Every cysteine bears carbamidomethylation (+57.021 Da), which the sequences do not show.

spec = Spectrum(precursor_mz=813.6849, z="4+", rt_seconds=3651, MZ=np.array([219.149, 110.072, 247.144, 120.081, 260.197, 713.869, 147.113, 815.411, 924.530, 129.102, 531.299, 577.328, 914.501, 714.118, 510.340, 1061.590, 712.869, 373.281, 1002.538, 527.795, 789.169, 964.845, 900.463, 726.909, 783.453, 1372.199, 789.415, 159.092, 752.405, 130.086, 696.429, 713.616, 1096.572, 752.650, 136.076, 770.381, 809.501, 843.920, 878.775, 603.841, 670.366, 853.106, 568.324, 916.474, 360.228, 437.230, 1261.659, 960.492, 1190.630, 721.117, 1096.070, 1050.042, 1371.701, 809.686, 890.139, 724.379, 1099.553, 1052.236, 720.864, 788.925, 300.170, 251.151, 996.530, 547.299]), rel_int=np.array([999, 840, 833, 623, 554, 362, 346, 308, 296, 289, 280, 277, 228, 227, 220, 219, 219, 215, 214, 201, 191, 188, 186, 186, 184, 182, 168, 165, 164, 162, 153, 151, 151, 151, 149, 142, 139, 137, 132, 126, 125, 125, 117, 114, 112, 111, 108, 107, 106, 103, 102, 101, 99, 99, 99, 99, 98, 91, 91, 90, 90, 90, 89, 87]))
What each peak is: 147.11 -> y1+; 260.20 -> y2+; 373.28 -> y3+; 510.34 -> y4+; 809.50 -> y6+; 924.53 -> y7+; 1061.59 -> y8+; 531.30 -> y8++; 1190.63 -> y9+; 1261.66 -> y10+; 712.87 -> y11++; 843.92 -> y13++; 900.46 -> y14++; 1050.04 -> y16++; 890.14 -> y21+++; 964.85 -> y23+++; 1002.54 -> y24+++; 247.14 -> b2+; 360.23 -> b3+; 770.38 -> b7+; 527.80 -> b9++; 577.33 -> b10++; 670.37 -> b11++; 726.91 -> b12++; 783.45 -> b13++; 914.50 -> b15++; 1096.07 -> b18++; 1371.70 -> b22++; 960.49 -> b23+++; 129.10 -> y1-H2O+; 130.09 -> y1-NH3+; 568.32 -> b10-H2O++; 219.15 -> a2+; 251.15 -> int. HI; 300.17 -> int. WL; 437.23 -> int. LWH; 110.07 -> H immonium; 120.08 -> F immonium; 136.08 -> Y immonium; 159.09 -> W immonium; 1096.57 -> b18++ M+1; 1372.20 -> b22++ M+1
Candidates:
1. VFLSHADRKVWLLFDYAEHDLWHIIK | confident, 99%
Calculated monoisotopic mass: 3250.7080 Da | Precursor error: +0.8 ppm | Explained intensity: 76% | Bond coverage: 19 of 25 | Organism: Homo sapiens | Residues the ladder does not order: V1-F2, S4-H5, A6-D7, R8-K9, F14-D15, L21-W22

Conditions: The sample was sourced from Homo sapiens. Digestion of the proteins employed trypsin. Peptides were fragmented with HCD.